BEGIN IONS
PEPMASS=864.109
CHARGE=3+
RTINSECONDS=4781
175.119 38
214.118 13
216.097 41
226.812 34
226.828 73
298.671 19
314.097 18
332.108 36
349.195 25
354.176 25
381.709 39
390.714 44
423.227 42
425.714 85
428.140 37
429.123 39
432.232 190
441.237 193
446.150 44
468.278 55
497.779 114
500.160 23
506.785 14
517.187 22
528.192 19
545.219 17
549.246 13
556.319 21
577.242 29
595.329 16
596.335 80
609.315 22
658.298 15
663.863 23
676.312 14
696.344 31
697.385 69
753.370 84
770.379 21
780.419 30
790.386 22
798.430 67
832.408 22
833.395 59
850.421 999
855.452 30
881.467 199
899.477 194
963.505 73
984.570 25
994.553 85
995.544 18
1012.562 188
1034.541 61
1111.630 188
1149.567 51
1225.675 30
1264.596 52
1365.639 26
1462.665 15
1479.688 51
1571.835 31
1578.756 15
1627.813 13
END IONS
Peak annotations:
m/z 175.12: y1
m/z 609.32: y5
m/z 696.34: y6
m/z 753.37: y7
m/z 850.42: y8
m/z 425.71: y8²⁺
m/z 963.51: y9
m/z 1034.54: y10
m/z 1149.57: y11
m/z 1264.60: y12
m/z 1365.64: y13
m/z 1479.69: y14
m/z 1578.76: y15
m/z 468.28: b1
m/z 596.34: b2
m/z 697.39: b3
m/z 798.43: b4
m/z 899.48: b5
m/z 1012.56: b6
m/z 1111.63: b7
m/z 1225.68: b8
m/z 1627.81: b12
m/z 832.41: y8-H2O
m/z 833.40: y8-NH3
m/z 1462.67: y14-NH3
m/z 780.42: b4-H2O
m/z 881.47: b5-H2O
m/z 994.55: b6-H2O
m/z 984.57: a6
m/z 214.12: int(VN)
m/z 216.10: int(NT)
m/z 314.10: int(TDD-H2O)
m/z 332.11: int(TDD)
m/z 446.15: int(NTDD)
m/z 577.24: int(PGSGMF)
Best candidate: (+304.21)-YQTTTIVNTDDAIPGSGMFVR (99%)
Theoretical neutral mass: 2589.3069 Da; Explained intensity: 72%; Bond coverage: 17 of 20; Neutral mass: 2589.305 Da

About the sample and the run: Proteolysis was carried out with trypsin. Instrument for these spectra: Orbitrap Fusion Lumos.